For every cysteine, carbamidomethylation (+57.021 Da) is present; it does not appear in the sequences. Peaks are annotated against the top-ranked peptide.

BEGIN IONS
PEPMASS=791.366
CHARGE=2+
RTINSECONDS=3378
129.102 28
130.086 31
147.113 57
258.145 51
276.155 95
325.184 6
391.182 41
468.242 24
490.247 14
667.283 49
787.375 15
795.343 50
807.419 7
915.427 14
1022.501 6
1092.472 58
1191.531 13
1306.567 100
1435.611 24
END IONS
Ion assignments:
  147.113 y1 +K
  276.155 y2 +E
  391.182 y3 +D
  490.247 y4 +V
  787.375 y7 +PAE
  915.427 y9 +GA
  667.283 b5
  795.343 b7 +GA
  1092.472 b10 +PAE
  1191.531 b11 +V
  1306.567 b12 +D
  1435.611 b13 +E
  129.102 y1-H2O
  130.086 y1-NH3
  258.145 y2-H2O
Best hit: MYRTDGAPAEVDEK
Conf.: probable
Modified residues: none; Chemical formula: C66H104N18O25S; Share of listed intensity explained: 94%; Bonds covered: 6 of 13; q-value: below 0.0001; Protein: Enoyl-[acyl-carrier-protein] reductase [NADH] (fabV, Q88E33); Protein positions: 319-332; Observed mass: 1580.717 Da; Residues the ladder does not order: M1-D5, G6-A7, P8-E10

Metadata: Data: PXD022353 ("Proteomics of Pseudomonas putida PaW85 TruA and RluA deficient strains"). The sample is from Pseudomonas putida KT2440. Sample details: strain: PaW85 (KT2440 isogenic); material: whole cells; genotype: truA deletion; medium: M9 glucose + casamino acids; time: mid-log phase. Proteins were cut into peptides with trypsin. Acquired on LTQ Orbitrap XL.